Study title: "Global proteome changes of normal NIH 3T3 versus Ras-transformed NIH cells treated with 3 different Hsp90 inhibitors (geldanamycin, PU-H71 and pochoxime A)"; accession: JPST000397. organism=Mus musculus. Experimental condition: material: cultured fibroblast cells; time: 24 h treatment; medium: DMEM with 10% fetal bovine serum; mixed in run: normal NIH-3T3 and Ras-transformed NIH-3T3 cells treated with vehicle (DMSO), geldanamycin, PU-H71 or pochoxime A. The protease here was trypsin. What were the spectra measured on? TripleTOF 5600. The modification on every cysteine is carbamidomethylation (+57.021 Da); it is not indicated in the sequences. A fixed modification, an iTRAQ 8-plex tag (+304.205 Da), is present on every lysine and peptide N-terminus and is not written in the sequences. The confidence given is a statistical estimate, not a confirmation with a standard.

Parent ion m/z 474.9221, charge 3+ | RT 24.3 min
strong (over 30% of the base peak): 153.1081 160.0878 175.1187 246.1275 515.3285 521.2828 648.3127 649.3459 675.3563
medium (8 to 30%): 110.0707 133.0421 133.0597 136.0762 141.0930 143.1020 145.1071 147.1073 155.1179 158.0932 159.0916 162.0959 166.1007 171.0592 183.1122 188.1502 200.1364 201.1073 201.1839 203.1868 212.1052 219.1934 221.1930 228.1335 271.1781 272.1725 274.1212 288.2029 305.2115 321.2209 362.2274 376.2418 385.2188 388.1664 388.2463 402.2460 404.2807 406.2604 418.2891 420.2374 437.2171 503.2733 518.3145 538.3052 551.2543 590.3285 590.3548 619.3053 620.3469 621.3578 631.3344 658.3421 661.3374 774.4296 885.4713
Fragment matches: 175.1187 -> y1, 288.2029 -> y2, 402.2460 -> y3, 515.3285 -> y4, 675.3563 -> y5, 774.4296 -> y6, 406.2604 -> b1, 521.2828 -> b2, 649.3459 -> b3, 158.0932 -> y1-NH3, 271.1781 -> y2-NH3, 385.2188 -> y3-NH3, 503.2733 -> b2-H2O, 631.3344 -> b3-H2O, 228.1335 -> int(QV), 246.1275 -> int(CI-CO), 274.1212 -> int(CI), 388.1664 -> int(QVC), 133.0421 -> imm C(cam), 305.2115 -> intact tag
Candidate sequences:
* TDQVCINLR, probability 0.99
Mods: only the fixed ones; Calculated mass: 1421.7604 Da; Intensity explained: 49%; Bonds covered: 8 of 8; Protein's organism: Mus musculus; Residues the ladder does not order: none